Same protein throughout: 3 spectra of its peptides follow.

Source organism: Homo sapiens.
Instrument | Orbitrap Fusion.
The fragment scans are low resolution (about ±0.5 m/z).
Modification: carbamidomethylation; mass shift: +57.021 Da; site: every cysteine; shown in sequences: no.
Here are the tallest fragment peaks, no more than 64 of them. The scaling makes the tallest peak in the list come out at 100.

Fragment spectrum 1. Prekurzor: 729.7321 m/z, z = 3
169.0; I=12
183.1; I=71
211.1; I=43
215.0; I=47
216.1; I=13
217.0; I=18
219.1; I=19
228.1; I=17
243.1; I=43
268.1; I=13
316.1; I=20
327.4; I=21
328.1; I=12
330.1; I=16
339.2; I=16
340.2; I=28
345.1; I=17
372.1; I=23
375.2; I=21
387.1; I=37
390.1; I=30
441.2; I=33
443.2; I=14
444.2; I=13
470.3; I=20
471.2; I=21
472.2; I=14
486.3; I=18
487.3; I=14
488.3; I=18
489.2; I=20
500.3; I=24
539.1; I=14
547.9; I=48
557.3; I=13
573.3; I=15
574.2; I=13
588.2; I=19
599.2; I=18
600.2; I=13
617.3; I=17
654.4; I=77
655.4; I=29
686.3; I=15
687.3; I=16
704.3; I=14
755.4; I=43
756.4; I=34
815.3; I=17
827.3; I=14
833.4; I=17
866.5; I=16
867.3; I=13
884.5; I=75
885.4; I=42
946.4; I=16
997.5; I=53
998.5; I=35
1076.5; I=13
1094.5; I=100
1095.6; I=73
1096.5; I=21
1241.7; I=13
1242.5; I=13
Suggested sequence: ELFVQSEIFPLETPAFAIK[Label:13C(6)15N(2)], probability 99%
Annotation: 215.0 (a_2); 243.1 (b_2); 268.1 (y_2); 339.2 (y_3); 372.1 (b_3-H2O); 390.1 (b_3); 471.2 (b_4-H2O); 486.3 (y_4); 489.2 (b_4); 547.9 (y_10++); 557.3 (y_5); 599.2 (b_5-H2O); 617.3 (b_5); 654.4 (y_6); 655.4 (y_6 M+1); 686.3 (b_6-H2O); 687.3 (b_6-NH3); 704.3 (b_6); 755.4 (y_7); 833.4 (b_7); 866.5 (y_8-H2O); 884.5 (y_8); 885.4 (y_8 M+1); 946.4 (b_8); 997.5 (y_9); 998.5 (y_9 M+1); 1094.5 (y_10); 1095.6 (y_10 M+1); 1241.7 (y_11)

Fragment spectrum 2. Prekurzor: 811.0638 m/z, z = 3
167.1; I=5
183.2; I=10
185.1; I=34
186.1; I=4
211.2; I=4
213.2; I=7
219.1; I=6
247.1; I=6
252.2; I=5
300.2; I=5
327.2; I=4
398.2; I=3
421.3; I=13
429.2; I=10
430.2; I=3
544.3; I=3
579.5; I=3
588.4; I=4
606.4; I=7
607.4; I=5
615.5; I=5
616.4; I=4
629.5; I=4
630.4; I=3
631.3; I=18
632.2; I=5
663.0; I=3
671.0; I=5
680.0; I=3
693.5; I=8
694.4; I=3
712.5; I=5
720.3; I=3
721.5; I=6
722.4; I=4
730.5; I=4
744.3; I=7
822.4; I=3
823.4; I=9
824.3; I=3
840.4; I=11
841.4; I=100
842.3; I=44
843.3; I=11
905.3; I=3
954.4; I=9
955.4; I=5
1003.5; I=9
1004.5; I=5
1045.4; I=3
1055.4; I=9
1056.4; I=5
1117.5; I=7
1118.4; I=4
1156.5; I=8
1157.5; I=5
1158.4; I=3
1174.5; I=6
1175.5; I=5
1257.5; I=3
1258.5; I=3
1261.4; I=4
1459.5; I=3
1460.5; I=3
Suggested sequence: VINAAHSFYNGTTTLPISDEDR[Label:13C(6)15N(4)], probability 99%
Annotation: 167.1 (y_1-H2O); 185.1 (y_1); 213.2 (b_2); 300.2 (y_2); 327.2 (b_3); 398.2 (b_4); 429.2 (y_3); 430.2 (y_3 M+1); 544.3 (y_4); 606.4 (b_6); 631.3 (y_5); 632.2 (y_5 M+1); 693.5 (b_7); 694.4 (b_7 M+1); 744.3 (y_6); 822.4 (b_8-H2O); 823.4 (b_8-NH3 or y_7-H2O); 840.4 (b_8); 841.4 (y_7); 842.3 (y_7 M+1); 954.4 (y_8); 955.4 (y_8 M+1); 1003.5 (b_9); 1004.5 (b_9 M+1); 1055.4 (y_9); 1056.4 (y_9 M+1); 1117.5 (b_10); 1118.4 (b_10 M+1); 1156.5 (y_10 or b_11-H2O); 1174.5 (b_11); 1175.5 (b_11 M+1)

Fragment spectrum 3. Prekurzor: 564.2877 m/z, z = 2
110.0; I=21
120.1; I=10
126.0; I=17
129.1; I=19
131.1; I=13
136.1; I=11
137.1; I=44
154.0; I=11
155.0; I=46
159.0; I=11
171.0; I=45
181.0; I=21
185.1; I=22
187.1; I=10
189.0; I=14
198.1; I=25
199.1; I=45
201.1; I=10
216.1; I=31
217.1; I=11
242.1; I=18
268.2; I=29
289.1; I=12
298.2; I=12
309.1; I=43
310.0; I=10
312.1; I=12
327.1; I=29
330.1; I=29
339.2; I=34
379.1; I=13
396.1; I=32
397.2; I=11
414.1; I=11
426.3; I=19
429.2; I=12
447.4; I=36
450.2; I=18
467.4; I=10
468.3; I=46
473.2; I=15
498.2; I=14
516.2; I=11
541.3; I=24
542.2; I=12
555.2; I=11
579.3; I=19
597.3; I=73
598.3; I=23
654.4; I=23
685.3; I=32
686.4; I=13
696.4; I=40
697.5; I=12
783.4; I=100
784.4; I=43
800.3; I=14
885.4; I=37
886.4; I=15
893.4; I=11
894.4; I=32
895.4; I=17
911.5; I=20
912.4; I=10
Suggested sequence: ESQSVEEALK[Label:13C(6)15N(2)], probability 99%
Annotation: 137.1 (y_1-H2O); 155.0 (y_1); 189.0 (a_2); 199.1 (b_2-H2O); 217.1 (b_2); 268.2 (y_2); 327.1 (b_3-H2O); 339.2 (y_3); 414.1 (b_4-H2O); 450.2 (y_4-H2O); 468.3 (y_4); 555.2 (p-H2O++); 579.3 (y_5-H2O); 597.3 (y_5); 598.3 (y_5 M+1); 696.4 (y_6); 697.5 (y_6 M+1); 783.4 (y_7); 784.4 (y_7 M+1); 911.5 (y_8); 912.4 (y_8 M+1)

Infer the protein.
GMP synthase [glutamine-hydrolyzing] (GMPS, P49915).

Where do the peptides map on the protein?
ELFVQSEIFPLETPAFAIK (47-65), ESQSVEEALK (279-288), VINAAHSFYNGTTTLPISDEDR (296-317).

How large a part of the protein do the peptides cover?
In residues: 51 of 693, or 7%.